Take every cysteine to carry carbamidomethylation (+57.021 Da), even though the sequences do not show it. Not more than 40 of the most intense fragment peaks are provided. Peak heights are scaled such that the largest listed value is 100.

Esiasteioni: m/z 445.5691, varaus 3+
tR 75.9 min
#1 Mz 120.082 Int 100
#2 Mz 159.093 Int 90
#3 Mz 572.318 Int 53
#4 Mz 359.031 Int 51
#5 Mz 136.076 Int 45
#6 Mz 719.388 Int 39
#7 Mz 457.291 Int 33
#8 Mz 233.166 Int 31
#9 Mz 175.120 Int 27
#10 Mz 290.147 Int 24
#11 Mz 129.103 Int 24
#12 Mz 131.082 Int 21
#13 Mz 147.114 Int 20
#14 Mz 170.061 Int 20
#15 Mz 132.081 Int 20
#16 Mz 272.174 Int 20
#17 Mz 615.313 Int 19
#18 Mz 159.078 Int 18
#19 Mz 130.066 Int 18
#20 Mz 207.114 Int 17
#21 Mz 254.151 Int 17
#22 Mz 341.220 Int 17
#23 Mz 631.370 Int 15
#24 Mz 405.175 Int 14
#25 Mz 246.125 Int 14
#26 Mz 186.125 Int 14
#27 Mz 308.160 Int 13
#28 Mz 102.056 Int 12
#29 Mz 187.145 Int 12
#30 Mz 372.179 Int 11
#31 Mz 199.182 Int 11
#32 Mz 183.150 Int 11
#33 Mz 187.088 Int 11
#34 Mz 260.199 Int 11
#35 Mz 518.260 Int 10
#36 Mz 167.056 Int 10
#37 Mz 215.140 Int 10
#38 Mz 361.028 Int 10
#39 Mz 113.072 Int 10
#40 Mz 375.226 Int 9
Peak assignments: 120.082 -> imm(F); 131.082 -> a2; 159.078 -> b2; 159.093 -> imm(W); 175.120 -> y1; 186.125 -> int GK; 187.145 -> int TL-CO; 215.140 -> int TL; 272.174 -> y2; 457.291 -> y4; 572.318 -> y5; 719.388 -> y6
Match: ASWGTLFN(+0.98)GKPR
How sure: 99%
Modifications: deamidation on N8
Precursor mass error: +5.7 ppm
Cleavages seen: 6 of 11
Observed mass: 1333.685 Da
Order taken from the database: A1-S2, W3-L6, G9-K10

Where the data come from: The origin of the sample is Candida albicans. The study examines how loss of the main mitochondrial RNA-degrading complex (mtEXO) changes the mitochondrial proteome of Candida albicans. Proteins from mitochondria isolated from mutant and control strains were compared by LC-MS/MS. Proteins were cut into peptides with trypsin. Which instrument and fragmentation? LTQ Orbitrap Elite and HCD.